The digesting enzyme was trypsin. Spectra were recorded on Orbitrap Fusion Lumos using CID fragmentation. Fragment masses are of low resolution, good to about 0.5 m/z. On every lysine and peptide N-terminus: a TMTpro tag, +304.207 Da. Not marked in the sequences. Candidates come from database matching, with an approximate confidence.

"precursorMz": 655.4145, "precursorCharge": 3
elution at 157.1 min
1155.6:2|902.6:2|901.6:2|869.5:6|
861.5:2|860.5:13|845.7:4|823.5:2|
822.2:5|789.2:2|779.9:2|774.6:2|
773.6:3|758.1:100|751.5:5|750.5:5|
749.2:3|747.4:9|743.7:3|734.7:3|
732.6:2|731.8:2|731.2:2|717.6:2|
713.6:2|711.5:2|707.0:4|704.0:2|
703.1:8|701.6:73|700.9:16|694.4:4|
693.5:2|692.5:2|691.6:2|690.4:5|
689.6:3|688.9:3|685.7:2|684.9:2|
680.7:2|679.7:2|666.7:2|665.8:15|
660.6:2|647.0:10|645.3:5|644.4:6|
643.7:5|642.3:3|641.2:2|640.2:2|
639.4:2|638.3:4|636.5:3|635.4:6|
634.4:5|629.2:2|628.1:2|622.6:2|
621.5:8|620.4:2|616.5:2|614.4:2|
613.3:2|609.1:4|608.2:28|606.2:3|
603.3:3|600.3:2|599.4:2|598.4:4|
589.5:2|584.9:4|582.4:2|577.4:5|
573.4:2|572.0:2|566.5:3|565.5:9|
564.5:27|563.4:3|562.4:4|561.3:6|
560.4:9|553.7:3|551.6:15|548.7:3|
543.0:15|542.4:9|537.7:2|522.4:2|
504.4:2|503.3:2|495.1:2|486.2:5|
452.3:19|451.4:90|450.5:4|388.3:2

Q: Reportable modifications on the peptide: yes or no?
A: No, nothing to report.

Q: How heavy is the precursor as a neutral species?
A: Multiplying (m/z − 1.00728) by 3 gives a neutral mass of 1963.222 Da.

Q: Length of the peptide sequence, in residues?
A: Length: 12 residues.

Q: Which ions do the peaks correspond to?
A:
y(1): 451.4
b(8)++: 608.2
y(2): 564.5
y(1) isotope: 452.3
b(10)++: 700.9
b(7)++: 551.6
b(9)++: 665.8
y(2) isotope: 565.5
b(7)-H2O++: 542.4
y(3): 635.4
y(4): 750.5
y(3) isotope: 636.5
b(4): 773.6
b(5): 901.6

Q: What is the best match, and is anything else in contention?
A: LLEIQSLLDAIK (secure)